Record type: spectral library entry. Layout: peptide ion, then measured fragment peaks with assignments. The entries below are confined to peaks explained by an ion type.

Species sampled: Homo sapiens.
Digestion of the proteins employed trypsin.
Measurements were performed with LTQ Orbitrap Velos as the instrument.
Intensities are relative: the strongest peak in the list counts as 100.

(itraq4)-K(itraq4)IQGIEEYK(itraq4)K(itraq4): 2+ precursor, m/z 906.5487
136.074	10	imm. Y
145.107	58	tag ion
291.213	100	y1
299.170	5	int IQG
389.308	14	a1
417.303	63	b1
436.263	7	int YK(itraq4)
502.393	34	a2
530.387	32	b2
563.408	83	y2
565.307	10	int EYK(itraq4)
630.448	9	a3
658.444	34	b3
694.346	7	int EEYK(itraq4)
715.466	32	b4
726.471	56	y3
800.553	18	a5
828.548	18	b5
837.498	9	y4-H2O
855.513	22	y4
957.592	14	b6
984.554	12	y5
1154.664	11	y7
1265.696	16	y8-NH3
1395.791	10	y9
Reliability: highly likely, 90%

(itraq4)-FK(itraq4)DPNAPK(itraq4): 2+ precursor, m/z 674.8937
145.106	25	tag ion
212.101	5	int PN
283.138	4	int PNA
291.213	39	y1
292.177	3	b1
370.255	4	y2-H2O
388.264	100	y2
441.291	3	y3-H2O
445.749	7	b5^2
459.301	11	y3
536.376	5	a2
556.322	3	y4-NH3
564.371	10	b2
573.345	5	y4
653.372	5	y5-NH3
670.397	25	y5
679.396	51	b3
890.492	7	b5
Reliability: highly likely, 90%